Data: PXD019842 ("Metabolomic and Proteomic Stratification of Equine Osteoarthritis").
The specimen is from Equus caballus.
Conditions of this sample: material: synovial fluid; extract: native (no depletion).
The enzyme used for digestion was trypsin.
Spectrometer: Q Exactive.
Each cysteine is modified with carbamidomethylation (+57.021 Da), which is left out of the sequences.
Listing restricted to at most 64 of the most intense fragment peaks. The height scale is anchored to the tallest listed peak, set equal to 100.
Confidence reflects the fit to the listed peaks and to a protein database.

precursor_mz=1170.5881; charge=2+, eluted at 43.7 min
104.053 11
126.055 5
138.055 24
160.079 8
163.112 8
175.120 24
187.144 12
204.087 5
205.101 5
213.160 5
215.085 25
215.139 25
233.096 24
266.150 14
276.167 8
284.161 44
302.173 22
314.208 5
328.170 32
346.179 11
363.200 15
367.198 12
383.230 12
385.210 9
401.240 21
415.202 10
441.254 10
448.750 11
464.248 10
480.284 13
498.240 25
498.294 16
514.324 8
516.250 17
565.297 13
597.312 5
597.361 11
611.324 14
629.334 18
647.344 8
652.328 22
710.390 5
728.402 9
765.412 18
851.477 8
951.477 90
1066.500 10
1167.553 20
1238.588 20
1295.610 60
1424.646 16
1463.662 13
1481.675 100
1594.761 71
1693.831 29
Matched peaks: 175.120: y1+, 276.167: y2+, 363.200: y3+, 464.248: y4+, 565.297: y5+, 652.328: y6+, 765.412: y7+, 951.477: y9+, 1066.500: y10+, 1167.553: y11+, 1238.588: y12+, 1295.610: y13+, 1424.646: y14+, 1481.675: y15+, 1594.761: y16+, 1693.831: y17+, 233.096: b2+, 346.179: b3+, 647.344: b6+, 1463.662: y15-H2O+, 215.085: b2-H2O+, 328.170: b3-H2O+, 415.202: b4-H2O+, 516.250: b5-H2O+, 629.334: b6-H2O+, 728.402: b7-H2O+, 205.101: a2+, 187.144: internal TI-CO, 213.160: internal LV, 215.139: internal TI, 284.161: internal TIS-H2O, 302.173: internal TIS, 314.208: internal TLV, 401.240: internal STLV, 104.053: imm M
Rank 1: MTISTLVLGEGATDGEISTTSTR - very strong
Theoretical neutral mass: 2339.1526 Da; Precursor error: +3.9 ppm; Cleavages seen: 18 of 22; Protein: Protein AMBP (AMBP, A0A5F5PEG5); Position in protein: 63-85; Protein's organism: Equus caballus; Measured neutral mass: 2339.162 Da; Residues whose order the peaks leave open: M1-T2, S4-L6, G15-E16